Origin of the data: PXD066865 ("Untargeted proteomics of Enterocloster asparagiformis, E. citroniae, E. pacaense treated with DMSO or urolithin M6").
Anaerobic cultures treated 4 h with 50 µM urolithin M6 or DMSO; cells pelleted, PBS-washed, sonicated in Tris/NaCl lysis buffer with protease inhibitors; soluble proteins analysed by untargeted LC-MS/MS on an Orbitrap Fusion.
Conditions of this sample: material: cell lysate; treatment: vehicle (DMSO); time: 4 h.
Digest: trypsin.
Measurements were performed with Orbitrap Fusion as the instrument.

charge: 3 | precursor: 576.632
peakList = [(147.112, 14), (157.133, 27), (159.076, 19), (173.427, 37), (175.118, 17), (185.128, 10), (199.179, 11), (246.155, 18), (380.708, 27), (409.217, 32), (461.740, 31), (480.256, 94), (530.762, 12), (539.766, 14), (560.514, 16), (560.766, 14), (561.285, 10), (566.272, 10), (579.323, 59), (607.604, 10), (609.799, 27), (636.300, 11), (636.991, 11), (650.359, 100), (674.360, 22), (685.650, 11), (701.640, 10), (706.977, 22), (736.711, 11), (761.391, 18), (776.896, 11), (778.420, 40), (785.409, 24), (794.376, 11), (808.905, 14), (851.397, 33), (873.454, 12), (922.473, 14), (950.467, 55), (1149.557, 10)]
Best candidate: SAGVNHLDGVQAVAYAR, 0.99
Formula: C74H118N24O24
Calculated mass: 1726.8751 Da
Matched intensity: 62%
Bond coverage: 11 of 16
Measured neutral mass: 1726.874 Da
Annotation:
650.359  y6
480.256  y4
579.323  y5
950.467  b10
778.420  y7
851.397  b9
409.217  y3
785.409  y15²⁺
159.076  b2
246.155  y2
761.391  y7-NH3
175.118  y1
922.473  a10
539.766  b11²⁺
530.762  b11-H2O²⁺
794.376  b8
776.896  y15-NH3²⁺
1149.557  b12
566.272  b6